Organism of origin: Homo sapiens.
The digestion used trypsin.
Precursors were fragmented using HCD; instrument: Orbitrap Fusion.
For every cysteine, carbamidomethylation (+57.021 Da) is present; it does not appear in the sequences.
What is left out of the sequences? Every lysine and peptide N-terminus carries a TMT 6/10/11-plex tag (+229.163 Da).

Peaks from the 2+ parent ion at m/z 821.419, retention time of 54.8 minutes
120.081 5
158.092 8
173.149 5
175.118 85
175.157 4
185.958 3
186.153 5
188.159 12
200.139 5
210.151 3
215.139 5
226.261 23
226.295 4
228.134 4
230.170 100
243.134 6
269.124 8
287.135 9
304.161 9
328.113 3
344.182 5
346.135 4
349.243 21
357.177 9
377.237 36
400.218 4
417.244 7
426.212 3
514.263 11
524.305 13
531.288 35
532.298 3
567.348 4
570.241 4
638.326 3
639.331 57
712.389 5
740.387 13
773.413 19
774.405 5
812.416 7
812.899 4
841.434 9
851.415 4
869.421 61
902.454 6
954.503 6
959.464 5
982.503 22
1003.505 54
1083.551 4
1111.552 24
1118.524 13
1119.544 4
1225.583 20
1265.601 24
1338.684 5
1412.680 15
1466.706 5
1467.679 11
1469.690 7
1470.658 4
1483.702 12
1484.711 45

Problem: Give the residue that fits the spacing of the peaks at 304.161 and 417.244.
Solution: Measured gap 113.083 versus residue mass 113.084: a match to leucine or isoleucine (L/I).

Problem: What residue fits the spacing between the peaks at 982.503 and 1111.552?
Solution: Taking the difference yields 129.049, in agreement with glutamate (E), residue mass 129.043.

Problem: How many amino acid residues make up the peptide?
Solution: Residue count: 11.

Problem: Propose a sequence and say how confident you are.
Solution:
1. FFDTELENLER 99%

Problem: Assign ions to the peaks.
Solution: 230.170 -> cleaved tag; 175.118 -> y1; 869.421 -> b5; 639.331 -> b3; 1003.505 -> y8; 377.237 -> b1; 531.288 -> y4; 1111.552 -> b7; 1265.601 -> y10; 982.503 -> b6; 349.243 -> a1; 1225.583 -> b8; 773.413 -> y6; 740.387 -> b4; 524.305 -> b2; 1118.524 -> y9; 514.263 -> y4-NH3; 304.161 -> y2; 287.135 -> y2-NH3; 357.177 -> int. LEN; 158.092 -> y1-NH3; 812.416 -> prec-H2O++; 417.244 -> y3; 902.454 -> y7; 243.134 -> int. EL; 120.081 -> imm. F; 712.389 -> a4; 215.139 -> int. EL-CO; 200.139 -> int. NL-CO; 344.182 -> int. TEL; 1338.684 -> b9; 400.218 -> y3-NH3; 851.415 -> b5-H2O; 812.899 -> prec-NH3++; 228.134 -> int. NL; 1083.551 -> a7

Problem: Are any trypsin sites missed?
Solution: No.

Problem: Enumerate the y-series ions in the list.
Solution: y1, y2, y3, y4, y6, y7, y8, y9 and y10.

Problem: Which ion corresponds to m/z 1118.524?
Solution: The peak at m/z 1118.524 belongs to y9, i.e. the last 9 residues (DTELENLER), charge 1+.

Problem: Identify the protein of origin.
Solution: Serine/threonine-protein kinase 10 (STK10, O94804), residues 608 to 618.